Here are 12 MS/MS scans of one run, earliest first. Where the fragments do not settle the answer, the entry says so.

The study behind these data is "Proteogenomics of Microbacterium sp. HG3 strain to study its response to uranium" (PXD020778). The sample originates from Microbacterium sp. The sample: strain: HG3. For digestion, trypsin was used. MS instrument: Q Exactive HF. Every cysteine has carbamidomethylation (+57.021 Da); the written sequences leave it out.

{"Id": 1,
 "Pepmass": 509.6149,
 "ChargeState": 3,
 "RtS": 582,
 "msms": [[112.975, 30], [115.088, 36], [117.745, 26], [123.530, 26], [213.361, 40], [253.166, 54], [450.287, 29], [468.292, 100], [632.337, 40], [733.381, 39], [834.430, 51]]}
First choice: LRPTPQTTSEQLR
Probability: 90%
Interpreted peaks: b4 468.292; b2-NH3 253.166; y7 834.430; y5 632.337; y6 733.381; b4-H2O 450.287

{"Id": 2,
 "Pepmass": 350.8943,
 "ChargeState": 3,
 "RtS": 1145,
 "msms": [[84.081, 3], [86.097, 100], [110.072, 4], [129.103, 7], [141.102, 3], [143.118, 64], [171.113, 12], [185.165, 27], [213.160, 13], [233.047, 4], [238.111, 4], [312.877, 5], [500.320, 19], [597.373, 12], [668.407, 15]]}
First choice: GLIVAPPKAGK
Probability: 90%
Interpreted peaks: immonium L/I 86.097; a2 143.118; internal IV-CO 185.165; y5 500.320; y7 668.407; internal IV 213.160; b2 171.113; y6 597.373; y1-H2O 129.103; immonium K-NH3 84.081

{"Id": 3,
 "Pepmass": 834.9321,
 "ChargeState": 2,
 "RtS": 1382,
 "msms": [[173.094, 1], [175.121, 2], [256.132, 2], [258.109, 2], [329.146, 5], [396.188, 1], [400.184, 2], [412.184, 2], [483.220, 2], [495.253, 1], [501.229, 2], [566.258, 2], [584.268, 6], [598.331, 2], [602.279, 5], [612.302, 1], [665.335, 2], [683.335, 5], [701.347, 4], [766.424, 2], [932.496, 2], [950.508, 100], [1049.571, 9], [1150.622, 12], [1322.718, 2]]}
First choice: TSSATATVPSPAPASAPR
Probability: 90%
Interpreted peaks: y10 950.508; y12 1150.622; y11 1049.571; b7-H2O 602.279; b4-H2O 329.146; b8-H2O 701.347; y14 1322.718; b6-H2O 501.229; y8 766.424; y6 598.331; b3-H2O 258.109; y1 175.121; y10-H2O 932.496; internal SPA 256.132; internal AT 173.094

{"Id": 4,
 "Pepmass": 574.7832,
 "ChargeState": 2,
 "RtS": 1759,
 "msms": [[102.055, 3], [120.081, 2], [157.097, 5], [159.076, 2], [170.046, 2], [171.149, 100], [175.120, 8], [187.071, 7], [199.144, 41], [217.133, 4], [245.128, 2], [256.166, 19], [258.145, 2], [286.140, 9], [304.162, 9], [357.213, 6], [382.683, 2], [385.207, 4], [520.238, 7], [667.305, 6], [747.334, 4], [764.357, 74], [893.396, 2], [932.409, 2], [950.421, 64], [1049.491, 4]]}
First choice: VVGEPFSEER
Probability: 99%
Interpreted peaks: a2 171.149; y6 764.357; y8 950.421; b2 199.144; b3 256.166; internal VGE 286.140; y2 304.162; y1 175.120; internal GE 187.071; y4 520.238; y5 667.305; a4 357.213; internal VG 157.097; y9 1049.491; internal PF-CO 217.133; y6-NH3 747.334; b4 385.207; immonium E 102.055; y7 893.396; immonium F 120.081; internal PF 245.128; internal GE-CO 159.076; y8-H2O 932.409; y6²⁺ 382.683

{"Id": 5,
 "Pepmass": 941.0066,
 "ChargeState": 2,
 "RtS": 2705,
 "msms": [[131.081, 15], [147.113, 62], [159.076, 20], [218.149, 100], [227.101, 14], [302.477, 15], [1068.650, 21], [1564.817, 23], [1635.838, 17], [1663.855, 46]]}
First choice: SAEGPELEGVRPAASLVAK
Probability: 90%
Interpreted peaks: y2 218.149; y1 147.113; b17 1663.855; b16 1564.817; y11 1068.650; b2 159.076; a2 131.081; internal PE 227.101

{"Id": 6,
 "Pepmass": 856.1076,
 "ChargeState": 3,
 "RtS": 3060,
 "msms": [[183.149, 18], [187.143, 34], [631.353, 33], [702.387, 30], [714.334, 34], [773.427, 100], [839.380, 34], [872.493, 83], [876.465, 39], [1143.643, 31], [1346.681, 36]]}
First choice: GRYEAHHGVTISDSALVAAAALSNR
Probability: 90%
Interpreted peaks: y8 773.427; y9 872.493; b6 714.334; y6 631.353; y12 1143.643; y7 702.387

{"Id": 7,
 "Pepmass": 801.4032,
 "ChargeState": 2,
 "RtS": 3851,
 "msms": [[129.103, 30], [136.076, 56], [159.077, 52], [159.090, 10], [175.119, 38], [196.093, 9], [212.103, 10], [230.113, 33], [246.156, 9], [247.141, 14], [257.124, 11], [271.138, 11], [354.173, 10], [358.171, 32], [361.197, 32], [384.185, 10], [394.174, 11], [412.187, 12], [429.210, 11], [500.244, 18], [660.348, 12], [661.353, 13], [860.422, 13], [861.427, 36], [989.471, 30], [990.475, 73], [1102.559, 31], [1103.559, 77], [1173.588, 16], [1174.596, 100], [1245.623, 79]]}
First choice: TGAQAAIEAEGLEWR
Probability: 99%
Interpreted peaks: b2 159.077; y1 175.119; b3 230.113; b4 358.171; y2 361.197; y9 1102.559; y8 989.471; b6 500.244; y10 1173.588; y7 860.422; y5 660.348; b5-NH3 412.187; internal AQA 271.138; b5 429.210; internal GAQ 257.124; b3-H2O 212.103; immonium W 159.090

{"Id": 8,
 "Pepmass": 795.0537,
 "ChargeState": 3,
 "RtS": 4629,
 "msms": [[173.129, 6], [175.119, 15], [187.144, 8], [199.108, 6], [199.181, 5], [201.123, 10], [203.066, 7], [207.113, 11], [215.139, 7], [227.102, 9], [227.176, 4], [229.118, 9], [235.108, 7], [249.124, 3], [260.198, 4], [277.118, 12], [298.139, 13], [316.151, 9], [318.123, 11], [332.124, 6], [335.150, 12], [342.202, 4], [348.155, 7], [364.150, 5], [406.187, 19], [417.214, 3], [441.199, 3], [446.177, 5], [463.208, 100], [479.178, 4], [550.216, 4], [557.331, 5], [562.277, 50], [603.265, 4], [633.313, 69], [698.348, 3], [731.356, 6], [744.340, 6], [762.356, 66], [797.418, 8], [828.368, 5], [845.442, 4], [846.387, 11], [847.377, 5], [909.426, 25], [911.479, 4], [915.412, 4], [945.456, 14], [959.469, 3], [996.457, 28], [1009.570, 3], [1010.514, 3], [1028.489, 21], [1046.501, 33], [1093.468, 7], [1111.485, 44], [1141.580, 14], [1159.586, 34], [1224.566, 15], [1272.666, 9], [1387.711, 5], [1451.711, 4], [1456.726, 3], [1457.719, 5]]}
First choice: LSDGTEKDVTIIDSFEAVGACR
Probability: 99%
Interpreted peaks: y4 463.208; y6 633.313; y7 762.356; y5 562.277; y10 1111.485; b11 1159.586; b10 1046.501; y9 996.457; y8 909.426; b10-H2O 1028.489; y3 406.187; y1 175.119; y11 1224.566; b9 945.456; b11-H2O 1141.580; b3-H2O 298.139; internal FE 277.118; y2 335.150; y2-NH3 318.123; internal SF-CO 207.113; b8 846.387; b2 201.123; b3 316.151; b12 1272.666; internal ID 229.118; internal TI-CO 187.144; internal SD 203.066; internal SF 235.108; internal FEA 348.155; y10-H2O 1093.468; internal TI 215.139; y7-H2O 744.340; a2 173.129; b7 731.356; y4-NH3 446.177; internal II-CO 199.181; b8-H2O 828.368; b14-H2O isotope 1457.719; internal SFE 364.150; internal DSFE 479.178; internal II 227.176; internal IID 342.202; b6 603.265; internal FE-CO 249.124; b14-H2O 1456.726

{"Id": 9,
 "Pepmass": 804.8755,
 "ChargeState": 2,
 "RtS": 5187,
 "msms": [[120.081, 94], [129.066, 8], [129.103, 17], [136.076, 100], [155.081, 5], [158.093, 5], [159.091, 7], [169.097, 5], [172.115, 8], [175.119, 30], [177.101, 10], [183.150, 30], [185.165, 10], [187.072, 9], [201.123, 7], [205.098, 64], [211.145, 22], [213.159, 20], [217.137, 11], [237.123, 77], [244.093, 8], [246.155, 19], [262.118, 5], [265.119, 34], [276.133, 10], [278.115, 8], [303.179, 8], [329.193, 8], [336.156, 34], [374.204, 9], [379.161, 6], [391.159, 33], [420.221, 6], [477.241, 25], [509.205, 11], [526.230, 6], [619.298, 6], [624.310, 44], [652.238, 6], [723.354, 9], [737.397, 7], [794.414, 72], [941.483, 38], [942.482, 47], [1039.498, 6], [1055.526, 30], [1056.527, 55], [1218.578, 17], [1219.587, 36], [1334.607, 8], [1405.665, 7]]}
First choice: FGADYNFGIFGGTSR
Probability: 99%
Interpreted peaks: immonium Y 136.076; immonium F 120.081; y8 794.414; b2 205.098; y6 624.310; y9 941.483; b4 391.159; y1 175.119; y10 1055.526; y5 477.241; y11 1218.578; a2 177.101; b3 276.133; internal AD 187.072; internal YN 278.115; internal GA 129.066; internal GAD 244.093; y7 737.397; y4 420.221; internal NF 262.118; y1-NH3 158.093

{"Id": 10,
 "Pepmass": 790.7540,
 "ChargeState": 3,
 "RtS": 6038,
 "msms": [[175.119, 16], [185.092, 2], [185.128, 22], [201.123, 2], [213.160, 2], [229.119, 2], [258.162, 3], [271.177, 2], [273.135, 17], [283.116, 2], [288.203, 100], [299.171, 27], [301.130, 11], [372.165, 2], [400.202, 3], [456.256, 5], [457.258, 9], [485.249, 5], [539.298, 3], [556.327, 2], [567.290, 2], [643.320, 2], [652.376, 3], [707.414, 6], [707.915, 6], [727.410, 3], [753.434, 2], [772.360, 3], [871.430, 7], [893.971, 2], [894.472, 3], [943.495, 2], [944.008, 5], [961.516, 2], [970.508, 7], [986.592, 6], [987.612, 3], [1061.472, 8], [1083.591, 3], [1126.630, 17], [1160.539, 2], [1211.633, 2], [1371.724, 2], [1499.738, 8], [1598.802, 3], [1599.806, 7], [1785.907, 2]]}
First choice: LANWVEEDPSSRPFLLLDLR
Probability: 90%
Interpreted peaks: y2 288.203; b3 299.171; b2 185.128; internal NW-CO 273.135; y1 175.119; internal NW 301.130; a4 457.258; b15²⁺ 871.430; y12²⁺ isotope 707.915; y12²⁺ 707.414; b4 485.249; y15²⁺ isotope 894.472; y15²⁺ 893.971; internal ANW 372.165; internal VE-CO 201.123; a3 271.177; b5-NH3 567.290; y16²⁺ 943.495; internal VE 229.119; internal PS 185.092

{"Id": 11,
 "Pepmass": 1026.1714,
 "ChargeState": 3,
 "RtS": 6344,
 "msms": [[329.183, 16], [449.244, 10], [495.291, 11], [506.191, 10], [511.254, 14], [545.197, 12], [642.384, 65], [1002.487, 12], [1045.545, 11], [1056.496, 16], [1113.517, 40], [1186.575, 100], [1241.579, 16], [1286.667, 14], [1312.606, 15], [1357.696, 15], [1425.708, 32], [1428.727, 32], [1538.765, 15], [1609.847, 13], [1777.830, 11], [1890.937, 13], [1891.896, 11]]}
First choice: DDFGAINIRPDFSTVELPSNMDPAVLDK
Probability: 60%
Interpreted peaks: y11 1186.575; y6 642.384; y13 1428.727; parent²⁺ 1538.765; b17 1890.937; b9 1002.487; b16 1777.830; b5 506.191

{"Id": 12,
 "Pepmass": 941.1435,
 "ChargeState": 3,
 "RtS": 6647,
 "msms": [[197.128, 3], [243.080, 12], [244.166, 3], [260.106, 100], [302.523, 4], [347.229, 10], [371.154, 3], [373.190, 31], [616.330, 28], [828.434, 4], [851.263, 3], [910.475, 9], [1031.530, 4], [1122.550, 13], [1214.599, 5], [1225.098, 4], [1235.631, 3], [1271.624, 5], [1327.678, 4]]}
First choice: MQILDAVDAASLRSDIPDFFPGDTVK
Probability: 90%
Interpreted peaks: b2 260.106; b3 373.190; y6 616.330; y10 1122.550; b2-NH3 243.080; y3 347.229; y8 910.475; y11 1235.631; internal PGDT 371.154